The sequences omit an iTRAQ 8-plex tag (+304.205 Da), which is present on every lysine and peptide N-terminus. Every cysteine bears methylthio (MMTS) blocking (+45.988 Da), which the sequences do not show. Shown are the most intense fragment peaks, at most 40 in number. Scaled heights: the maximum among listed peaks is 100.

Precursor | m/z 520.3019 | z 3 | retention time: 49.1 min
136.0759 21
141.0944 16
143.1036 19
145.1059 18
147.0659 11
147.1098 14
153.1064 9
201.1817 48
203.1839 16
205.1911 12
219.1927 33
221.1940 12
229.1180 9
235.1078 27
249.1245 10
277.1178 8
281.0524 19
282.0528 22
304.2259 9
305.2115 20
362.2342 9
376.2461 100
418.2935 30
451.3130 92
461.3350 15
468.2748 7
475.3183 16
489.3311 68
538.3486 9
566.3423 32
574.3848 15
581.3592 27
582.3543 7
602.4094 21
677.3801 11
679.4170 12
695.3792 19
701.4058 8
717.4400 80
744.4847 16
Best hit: ALLDFEDK - secure
Modified residues: only the fixed ones
Monoisotopic mass: 1557.8864 Da
Precursor mass error: -1.6 ppm
Bond coverage: 7 of 7
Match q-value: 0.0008
Protein's organism: Homo sapiens
Order not shown by the fragments: none
Fragment annotation: 376.2461 b1, 451.3130 y1, 717.4400 b4, 489.3311 b2, 566.3423 y2, 602.4094 b3, 305.2115 whole tag, 695.3792 y3, 461.3350 a2, 677.3801 y3-18, 229.1180 internal LD, 277.1178 internal FE

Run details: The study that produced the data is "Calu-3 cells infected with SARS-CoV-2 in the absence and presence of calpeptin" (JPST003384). The sample under study is from Homo sapiens. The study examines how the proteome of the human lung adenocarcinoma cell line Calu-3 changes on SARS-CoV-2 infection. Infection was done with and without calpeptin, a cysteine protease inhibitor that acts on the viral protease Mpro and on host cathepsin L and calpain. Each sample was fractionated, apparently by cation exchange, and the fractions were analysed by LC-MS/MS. Sample details: strain: Calu-3; material: cells. Protease used: trypsin. Note that the instrument was TripleTOF 5600.